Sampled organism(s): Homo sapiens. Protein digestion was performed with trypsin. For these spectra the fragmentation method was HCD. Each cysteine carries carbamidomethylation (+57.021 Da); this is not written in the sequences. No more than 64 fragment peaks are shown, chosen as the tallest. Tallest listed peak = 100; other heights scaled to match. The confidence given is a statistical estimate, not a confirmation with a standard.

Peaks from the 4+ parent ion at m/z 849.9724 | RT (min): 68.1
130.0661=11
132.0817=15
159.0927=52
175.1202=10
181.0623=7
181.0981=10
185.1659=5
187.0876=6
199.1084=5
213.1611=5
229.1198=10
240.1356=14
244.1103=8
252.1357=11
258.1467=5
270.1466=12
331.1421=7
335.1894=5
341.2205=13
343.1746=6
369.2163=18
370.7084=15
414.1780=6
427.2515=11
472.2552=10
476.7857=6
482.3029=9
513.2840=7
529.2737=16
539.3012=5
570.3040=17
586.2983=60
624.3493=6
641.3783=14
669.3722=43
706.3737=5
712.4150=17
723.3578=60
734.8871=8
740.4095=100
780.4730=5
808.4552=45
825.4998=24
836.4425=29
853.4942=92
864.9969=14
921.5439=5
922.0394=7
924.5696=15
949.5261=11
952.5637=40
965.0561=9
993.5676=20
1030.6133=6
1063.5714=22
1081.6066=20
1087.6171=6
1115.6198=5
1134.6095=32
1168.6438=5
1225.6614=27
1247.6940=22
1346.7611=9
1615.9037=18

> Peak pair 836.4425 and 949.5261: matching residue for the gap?
The difference is 113.0836, which corresponds to leucine or isoleucine (L/I), residue mass 113.0841.

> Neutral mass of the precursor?
Neutral mass = 4 × (m/z − 1.00728) = 3395.860 Da.

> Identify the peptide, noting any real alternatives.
{"RGEGLGVALVESGWGSLLPTAVIANLLHGGPAER": "almost certain"}

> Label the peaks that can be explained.
W immonium at 159.0927 | y1 at 175.1202 | internal PT-H2O at 181.0981 | internal LV-CO at 185.1659 | internal PT at 199.1084 | internal LV at 213.1611 | internal VE at 229.1198 | internal GSL-H2O at 240.1356 | internal GW at 244.1103 | internal PTA-H2O at 252.1357 | internal GSL at 258.1467 | internal PTA at 270.1466 | internal SGW at 331.1421 | b7 2+ at 335.1894 | internal NLL at 341.2205 | b3 at 343.1746 | internal PTAV at 369.2163 | b8 2+ at 370.7084 | b9 2+ at 427.2515 | y4 at 472.2552 | b10 2+ at 476.7857 | internal PTAVI at 482.3029 | b5 at 513.2840 | y5 at 529.2737 | y16 3+ at 539.3012 | b6 at 570.3040 | y6 at 586.2983 | y12 2+ at 624.3493 | a7 at 641.3783 | b7 at 669.3722 | b14 2+ at 706.3737 | a8 at 712.4150 | y7 at 723.3578 | b15 2+ at 734.8871 | b8 at 740.4095 | y16 2+ at 808.4552 | a9 at 825.4998 | y8 at 836.4425 | b9 at 853.4942 | y17 2+ at 864.9969 | y18 2+ at 921.5439 | y18 2+ isotope at 922.0394 | a10 at 924.5696 | y9 at 949.5261 | b10 at 952.5637 | y19 2+ at 965.0561 | y20 2+ at 993.5676 | y10 at 1063.5714 | b11 at 1081.6066 | y11 at 1134.6095 | b12 at 1168.6438 | b13 at 1225.6614 | y12 at 1247.6940 | y13 at 1346.7611 | y16 at 1615.9037

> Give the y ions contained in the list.
y1, y4, y5, y6, y7, y8, y9, y10, y11, y12, y13, y16, y17, y18, y19 and y20.

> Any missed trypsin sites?
1, located after R1.

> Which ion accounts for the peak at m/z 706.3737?
m/z 706.3737 is assigned as b14 2+, that is, the first 14 residues (RGEGLGVALVESGW), charge 2+.